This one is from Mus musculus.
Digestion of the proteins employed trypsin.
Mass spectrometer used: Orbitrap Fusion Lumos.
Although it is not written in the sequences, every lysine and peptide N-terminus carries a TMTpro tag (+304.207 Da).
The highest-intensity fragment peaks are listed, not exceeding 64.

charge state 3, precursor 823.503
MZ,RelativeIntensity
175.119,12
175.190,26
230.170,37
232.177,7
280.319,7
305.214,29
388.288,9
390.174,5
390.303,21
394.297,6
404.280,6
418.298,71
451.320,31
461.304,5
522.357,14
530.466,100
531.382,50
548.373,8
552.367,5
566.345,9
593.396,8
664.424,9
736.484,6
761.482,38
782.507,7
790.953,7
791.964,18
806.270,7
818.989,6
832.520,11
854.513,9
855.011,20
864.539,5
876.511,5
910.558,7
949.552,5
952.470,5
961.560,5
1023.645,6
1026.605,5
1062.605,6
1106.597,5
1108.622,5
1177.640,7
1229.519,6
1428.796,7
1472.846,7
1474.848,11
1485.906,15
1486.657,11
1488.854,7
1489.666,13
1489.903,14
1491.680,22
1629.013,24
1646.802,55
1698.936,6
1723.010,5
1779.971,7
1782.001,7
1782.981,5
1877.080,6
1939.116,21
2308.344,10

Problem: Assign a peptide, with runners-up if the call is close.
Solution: IIPTSASKTEAPAAAK (confidence 99%)

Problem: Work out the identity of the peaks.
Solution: 305.214 (intact tag), 390.303 (a1), 418.298 (b1), 451.320 (y1), 522.357 (y2), 531.382 (b2), 593.396 (y3), 664.424 (y4), 761.482 (y5), 818.989 (b10^2), 832.520 (y6), 854.513 (b11^2), 876.511 (int(PTSASK)), 961.560 (y7), 1062.605 (y8), 1489.903 (b9-H2O)

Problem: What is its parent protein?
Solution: Vesicle-associated membrane protein-associated protein B (Vapb, Q9QY76), residues 140 to 155.

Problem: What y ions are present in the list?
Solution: y1, y2, y3, y4, y5, y6, y7 and y8.

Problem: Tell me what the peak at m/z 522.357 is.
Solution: m/z 522.357 is assigned as y2, that is, the last 2 residues (AK), charge 1+.